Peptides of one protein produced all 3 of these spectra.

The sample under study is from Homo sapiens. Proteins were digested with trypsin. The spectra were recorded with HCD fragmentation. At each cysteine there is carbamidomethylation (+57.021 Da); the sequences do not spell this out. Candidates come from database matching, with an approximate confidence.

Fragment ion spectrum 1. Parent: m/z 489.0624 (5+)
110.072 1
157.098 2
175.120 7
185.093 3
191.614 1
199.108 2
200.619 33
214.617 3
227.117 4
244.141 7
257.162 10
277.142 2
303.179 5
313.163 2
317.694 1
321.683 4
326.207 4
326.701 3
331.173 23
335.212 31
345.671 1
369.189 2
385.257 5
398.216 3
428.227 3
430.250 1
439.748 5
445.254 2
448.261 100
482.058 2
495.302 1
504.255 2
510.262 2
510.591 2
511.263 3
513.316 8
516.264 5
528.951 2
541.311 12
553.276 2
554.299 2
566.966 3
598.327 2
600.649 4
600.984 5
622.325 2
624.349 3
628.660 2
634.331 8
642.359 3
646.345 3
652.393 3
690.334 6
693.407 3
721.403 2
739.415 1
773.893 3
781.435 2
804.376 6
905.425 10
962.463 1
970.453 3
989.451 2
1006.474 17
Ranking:
1. SRSPITTNHRPSPDPEQRPLR (confidence 0.99)
Fragment assignments: 175.120 [y1], 385.257 [y3], 335.212 [y5²⁺], 448.261 [y7²⁺], 554.299 [y9²⁺], 646.345 [y11²⁺], 528.951 [y13³⁺], 566.966 [y14³⁺], 600.649 [y15³⁺], 634.331 [y16³⁺], 244.141 [b2], 331.173 [b3], 428.227 [b4], 214.617 [b4²⁺], 541.311 [b5], 642.359 [b6], 321.683 [b6²⁺], 773.893 [b14²⁺], 516.264 [b14³⁺], 652.393 [y5-NH3], 326.701 [y5-NH3²⁺], 781.435 [y6-NH3], 439.748 [y7-NH3²⁺], 227.117 [b2-NH3], 313.163 [b3-H2O], 624.349 [b6-H2O], 303.179 [a3], 513.316 [a5], 157.098 [int(SP-CO)], 185.093 [int(SP)], 495.302 [int(QRPL)], 511.263 [int(PEQR)], 721.403 [int(PEQRPL)], 110.072 [immonium H], 600.984 [y15³⁺ M+1]

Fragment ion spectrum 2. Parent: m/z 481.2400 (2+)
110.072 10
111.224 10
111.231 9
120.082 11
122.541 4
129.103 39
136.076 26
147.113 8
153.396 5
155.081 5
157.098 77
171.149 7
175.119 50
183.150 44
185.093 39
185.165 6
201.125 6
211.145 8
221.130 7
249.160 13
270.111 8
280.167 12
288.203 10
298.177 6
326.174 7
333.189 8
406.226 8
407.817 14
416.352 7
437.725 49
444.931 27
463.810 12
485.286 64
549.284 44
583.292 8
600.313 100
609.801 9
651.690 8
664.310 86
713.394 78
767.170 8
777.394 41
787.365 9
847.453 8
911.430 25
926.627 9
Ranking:
1. SPLDNM[Oxidation]IR (confidence 0.90)
Fragment assignments: 175.119 [y1], 288.203 [y2], 549.284 [y4], 664.310 [y5], 777.394 [y6], 437.725 [y7²⁺], 185.093 [b2], 298.177 [b3], 787.365 [b7], 485.286 [y4-CH4SO], 600.313 [y5-CH4SO], 713.394 [y6-CH4SO], 280.167 [b3-H2O], 157.098 [a2], 183.150 [int(PL-CO)], 211.145 [int(PL)], 326.174 [int(PLD)]

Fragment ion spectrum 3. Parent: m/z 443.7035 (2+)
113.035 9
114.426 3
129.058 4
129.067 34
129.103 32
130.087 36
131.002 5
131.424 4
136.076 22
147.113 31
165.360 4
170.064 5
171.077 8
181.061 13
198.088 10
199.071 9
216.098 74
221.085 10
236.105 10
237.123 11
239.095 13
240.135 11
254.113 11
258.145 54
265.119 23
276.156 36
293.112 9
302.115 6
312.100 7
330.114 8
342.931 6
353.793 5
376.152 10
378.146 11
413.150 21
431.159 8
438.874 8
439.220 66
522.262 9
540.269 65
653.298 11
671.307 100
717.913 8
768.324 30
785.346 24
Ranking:
1. TNMTYEK (confidence 0.99)
Fragment assignments: 147.113 [y1], 276.156 [y2], 439.220 [y3], 540.269 [y4], 671.307 [y5], 785.346 [y6], 216.098 [b2], 129.103 [y1-H2O], 130.087 [y1-NH3], 258.145 [y2-H2O], 522.262 [y4-H2O], 653.298 [y5-H2O], 768.324 [y6-NH3], 198.088 [b2-H2O], 199.071 [b2-NH3], 330.114 [b3-NH3], 431.159 [b4-NH3], 237.123 [int(TY-CO)], 265.119 [int(TY)], 293.112 [int(YE)], 136.076 [immonium Y]

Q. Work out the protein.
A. Transcription factor ETV6 (ETV6, P41212).

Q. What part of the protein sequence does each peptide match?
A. SRSPITTNHRPSPDPEQRPLR (182-202), SPLDNMIR (203-210), TNMTYEK (387-393).

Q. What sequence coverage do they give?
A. 36 of 452 residues, which is 8%.